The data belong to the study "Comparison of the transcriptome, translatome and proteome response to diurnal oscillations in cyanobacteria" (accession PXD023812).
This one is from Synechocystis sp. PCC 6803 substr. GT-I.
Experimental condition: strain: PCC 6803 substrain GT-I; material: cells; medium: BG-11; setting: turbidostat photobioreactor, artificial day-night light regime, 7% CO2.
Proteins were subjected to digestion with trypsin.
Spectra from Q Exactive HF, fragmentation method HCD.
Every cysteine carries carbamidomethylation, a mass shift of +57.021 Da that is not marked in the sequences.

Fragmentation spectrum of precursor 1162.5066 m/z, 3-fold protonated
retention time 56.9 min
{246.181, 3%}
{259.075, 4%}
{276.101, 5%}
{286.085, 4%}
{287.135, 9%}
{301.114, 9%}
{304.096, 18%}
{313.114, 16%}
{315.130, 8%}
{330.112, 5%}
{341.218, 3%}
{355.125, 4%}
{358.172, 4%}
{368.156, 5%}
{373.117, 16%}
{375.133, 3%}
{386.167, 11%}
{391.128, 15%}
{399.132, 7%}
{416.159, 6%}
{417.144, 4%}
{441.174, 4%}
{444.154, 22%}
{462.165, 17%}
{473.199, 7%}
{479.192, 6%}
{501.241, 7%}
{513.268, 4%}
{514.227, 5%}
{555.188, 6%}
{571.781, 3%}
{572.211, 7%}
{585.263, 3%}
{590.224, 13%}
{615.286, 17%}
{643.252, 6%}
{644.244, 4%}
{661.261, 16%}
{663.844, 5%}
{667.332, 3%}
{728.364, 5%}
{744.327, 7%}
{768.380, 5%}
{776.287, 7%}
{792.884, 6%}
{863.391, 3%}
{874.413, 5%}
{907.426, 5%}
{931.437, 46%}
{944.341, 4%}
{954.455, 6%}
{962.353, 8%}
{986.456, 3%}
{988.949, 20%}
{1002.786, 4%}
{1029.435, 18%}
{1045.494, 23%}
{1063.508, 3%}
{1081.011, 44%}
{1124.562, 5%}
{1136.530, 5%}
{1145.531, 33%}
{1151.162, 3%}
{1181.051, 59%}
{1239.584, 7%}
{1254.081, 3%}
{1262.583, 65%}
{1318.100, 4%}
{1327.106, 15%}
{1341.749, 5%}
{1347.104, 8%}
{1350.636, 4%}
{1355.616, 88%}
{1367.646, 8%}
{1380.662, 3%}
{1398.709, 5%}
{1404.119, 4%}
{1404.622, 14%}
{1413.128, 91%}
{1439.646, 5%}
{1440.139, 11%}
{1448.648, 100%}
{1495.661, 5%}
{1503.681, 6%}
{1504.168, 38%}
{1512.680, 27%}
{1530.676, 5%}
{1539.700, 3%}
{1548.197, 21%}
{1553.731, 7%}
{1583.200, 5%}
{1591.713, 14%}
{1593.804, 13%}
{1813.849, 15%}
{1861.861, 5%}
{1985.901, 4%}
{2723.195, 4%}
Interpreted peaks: [(501.241, "y4"), (615.286, "y5"), (744.327, "y6"), (986.456, "y8"), (571.781, "y9^2"), (663.844, "y11^2"), (728.364, "y12^2"), (792.884, "y13^2"), (874.413, "y14^2"), (1861.861, "y15"), (931.437, "y15^2"), (988.949, "y16^2"), (1045.494, "y17^2"), (1081.011, "y18^2"), (1145.531, "y19^2"), (1181.051, "y20^2"), (1262.583, "y21^2"), (1327.106, "y22^2"), (1355.616, "y23^2"), (1413.128, "y24^2"), (1448.648, "y25^2"), (1512.680, "y26^2"), (1548.197, "y27^2"), (1591.713, "y28^2"), (304.096, "b3"), (391.128, "b4"), (462.165, "b5"), (590.224, "b6"), (661.261, "b7"), (776.287, "b8"), (962.353, "b10"), (1136.530, "y19-H2O^2"), (1318.100, "y22-H2O^2"), (1347.104, "y23-NH3^2"), (1404.119, "y24-H2O^2"), (1404.622, "y24-NH3^2"), (1439.646, "y25-H2O^2"), (1440.139, "y25-NH3^2"), (1503.681, "y26-H2O^2"), (1504.168, "y26-NH3^2"), (1583.200, "y28-NH3^2"), (286.085, "b3-H2O"), (373.117, "b4-H2O"), (444.154, "b5-H2O"), (572.211, "b6-H2O"), (643.252, "b7-H2O"), (944.341, "b10-H2O"), (276.101, "a3"), (287.135, "SAQ internal"), (315.130, "QAD internal"), (358.172, "SAQA internal"), (386.167, "AQAD internal"), (441.174, "NPND internal")]
Shortlist:
- DGMSAQADGEYAEALDNYEEALRLEENPNDR, firm
PTMs: none | Monoisotopic mass: 3484.4961 Da | Precursor mass error: +0.5 ppm | Share of listed intensity explained: 80% | Cleavages seen: 23 of 30 | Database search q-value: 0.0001 | Protein: Photosystem I assembly protein Ycf3 (ycf3, P74063) | Location: 41-71 | Precursor neutral mass: 3484.498 Da